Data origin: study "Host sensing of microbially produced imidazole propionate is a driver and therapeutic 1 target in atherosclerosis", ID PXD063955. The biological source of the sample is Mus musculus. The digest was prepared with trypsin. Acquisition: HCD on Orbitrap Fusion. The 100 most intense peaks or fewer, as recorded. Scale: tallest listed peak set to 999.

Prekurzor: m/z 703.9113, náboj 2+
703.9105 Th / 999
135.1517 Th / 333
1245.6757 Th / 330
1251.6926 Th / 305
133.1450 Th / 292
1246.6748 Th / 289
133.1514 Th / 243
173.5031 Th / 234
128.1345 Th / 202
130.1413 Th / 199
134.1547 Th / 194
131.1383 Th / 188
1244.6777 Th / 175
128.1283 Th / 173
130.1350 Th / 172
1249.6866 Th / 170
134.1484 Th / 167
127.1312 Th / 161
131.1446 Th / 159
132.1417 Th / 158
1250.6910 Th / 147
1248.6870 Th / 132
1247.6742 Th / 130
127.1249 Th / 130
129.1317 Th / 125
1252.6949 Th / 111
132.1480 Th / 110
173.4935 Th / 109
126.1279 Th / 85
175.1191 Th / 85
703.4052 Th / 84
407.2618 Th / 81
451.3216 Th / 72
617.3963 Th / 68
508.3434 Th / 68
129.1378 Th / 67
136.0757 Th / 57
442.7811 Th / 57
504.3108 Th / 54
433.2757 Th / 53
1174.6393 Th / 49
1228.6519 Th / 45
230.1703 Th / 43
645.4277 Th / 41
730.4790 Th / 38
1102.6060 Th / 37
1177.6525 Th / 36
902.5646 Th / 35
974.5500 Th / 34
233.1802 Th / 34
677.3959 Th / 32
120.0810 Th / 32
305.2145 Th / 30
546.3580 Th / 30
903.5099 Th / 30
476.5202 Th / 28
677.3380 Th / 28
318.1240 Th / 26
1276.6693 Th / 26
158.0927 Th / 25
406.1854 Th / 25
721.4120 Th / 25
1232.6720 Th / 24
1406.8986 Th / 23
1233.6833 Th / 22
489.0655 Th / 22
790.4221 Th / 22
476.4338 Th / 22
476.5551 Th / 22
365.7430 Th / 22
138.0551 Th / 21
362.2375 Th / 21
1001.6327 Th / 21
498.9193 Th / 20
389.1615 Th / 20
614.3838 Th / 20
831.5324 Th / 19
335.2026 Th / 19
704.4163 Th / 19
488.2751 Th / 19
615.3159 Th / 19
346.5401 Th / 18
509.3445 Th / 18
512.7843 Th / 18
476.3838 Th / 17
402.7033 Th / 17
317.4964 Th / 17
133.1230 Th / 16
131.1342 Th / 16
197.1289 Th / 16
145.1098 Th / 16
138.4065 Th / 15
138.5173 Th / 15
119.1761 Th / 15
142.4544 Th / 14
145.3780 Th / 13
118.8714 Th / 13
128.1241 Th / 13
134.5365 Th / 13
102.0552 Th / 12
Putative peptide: [TMTpro]-GAALITAVAC[Carbamidomethyl]R
Assignment confidence: 99%
PTMs: a TMTpro tag on the N-terminus and carbamidomethylation on C10
Calculated monoisotopic mass: 1405.8036 Da
Mass error: +3.2 ppm
Backbone bonds with an ion: 9 of 10
Protein: Hexokinase-2 (Hk2, O08528)
Species: Mus musculus
Measured neutral mass: 1405.808 Da
Explained peaks: y1 = 175.1191, y3 = 406.1854, y6 = 677.3380, y7 = 790.4221, y8 = 903.5099, y9 = 974.5500, b1 = 362.2375, b2 = 433.2757, b3 = 504.3108, b4 = 617.3963, b5 = 730.4790, b6 = 831.5324, b7 = 902.5646, b8 = 1001.6327, y1-NH3 = 158.0927, y2-NH3 = 318.1240, y3-NH3 = 389.1615, prec^2 = 703.9105, tag ion = 305.2145, tag reporter = 126.1279, tag reporter = 127.1249, tag reporter = 127.1312, tag reporter = 128.1241, tag reporter = 128.1283, tag reporter = 128.1345, tag reporter = 129.1317, tag reporter = 129.1378, tag reporter = 130.1350, tag reporter = 130.1413, tag reporter = 131.1342, tag reporter = 131.1383, tag reporter = 131.1446, tag reporter = 132.1417, tag reporter = 132.1480, tag reporter = 133.1450, tag reporter = 133.1514, tag reporter = 134.1484, tag reporter = 134.1547, tag reporter = 135.1517, prec^2 iso1 = 704.4163